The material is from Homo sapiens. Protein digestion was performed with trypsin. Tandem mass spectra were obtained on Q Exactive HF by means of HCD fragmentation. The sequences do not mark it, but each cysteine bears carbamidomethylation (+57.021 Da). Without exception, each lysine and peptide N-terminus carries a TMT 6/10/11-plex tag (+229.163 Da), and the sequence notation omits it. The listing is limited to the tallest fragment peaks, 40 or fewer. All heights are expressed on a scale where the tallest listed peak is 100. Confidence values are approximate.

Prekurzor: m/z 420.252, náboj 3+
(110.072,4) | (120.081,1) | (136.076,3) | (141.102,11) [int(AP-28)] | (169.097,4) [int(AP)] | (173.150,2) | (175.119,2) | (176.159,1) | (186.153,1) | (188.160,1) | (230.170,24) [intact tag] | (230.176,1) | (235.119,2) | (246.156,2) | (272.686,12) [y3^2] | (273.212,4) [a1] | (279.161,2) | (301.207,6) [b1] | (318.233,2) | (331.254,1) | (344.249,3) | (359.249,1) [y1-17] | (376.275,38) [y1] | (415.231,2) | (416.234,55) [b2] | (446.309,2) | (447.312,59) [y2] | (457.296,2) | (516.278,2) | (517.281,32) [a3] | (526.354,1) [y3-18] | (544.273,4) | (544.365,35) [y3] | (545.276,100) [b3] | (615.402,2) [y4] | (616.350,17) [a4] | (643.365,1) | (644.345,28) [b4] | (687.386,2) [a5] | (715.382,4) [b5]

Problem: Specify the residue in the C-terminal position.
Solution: K = lysine.

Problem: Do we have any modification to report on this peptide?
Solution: No, nothing to report.

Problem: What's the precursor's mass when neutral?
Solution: The value is 1257.734 Da, the product of (m/z − 1.00728) and 3.

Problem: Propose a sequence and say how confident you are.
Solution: ADEVAPAK 99%

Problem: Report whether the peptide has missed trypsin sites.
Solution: No missed sites.